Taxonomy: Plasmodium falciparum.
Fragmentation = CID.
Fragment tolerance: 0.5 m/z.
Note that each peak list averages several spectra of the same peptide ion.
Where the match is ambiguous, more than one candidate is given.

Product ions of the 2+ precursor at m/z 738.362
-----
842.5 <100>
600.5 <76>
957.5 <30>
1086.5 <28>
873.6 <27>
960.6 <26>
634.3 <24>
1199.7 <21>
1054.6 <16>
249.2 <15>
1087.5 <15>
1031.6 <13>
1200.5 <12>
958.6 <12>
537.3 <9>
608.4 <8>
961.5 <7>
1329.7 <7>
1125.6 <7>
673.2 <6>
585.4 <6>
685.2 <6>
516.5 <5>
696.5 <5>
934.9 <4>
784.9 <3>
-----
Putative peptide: YLLEDPHADAGFK (prob. 99%)
Modifications: none | Elemental formula: C68H98N16O21 | Calculated mass: 1474.7092 Da | Matched intensity: 78% | From protein: Aminopeptidase N (M1AAP, O96935) | Organism: Plasmodium falciparum | Residues whose order the peaks leave open: Y1-L2, P6-H7, G11-F12
Peak assignments:
| m/z | ion |
|---|---|
| 249.2 | a2 |
| 537.3 | y5 |
| 600.5 | y11++ |
| 608.4 | y6 |
| 634.3 | b5 |
| 842.5 | y8 |
| 957.5 | y9 |
| 958.6 | y9 isotope |
| 1054.6 | b9 |
| 1086.5 | y10 |
| 1087.5 | y10 isotope |
| 1125.6 | b10 |
| 1199.7 | y11 |
| 1200.5 | y11 isotope |
| 1329.7 | b12 |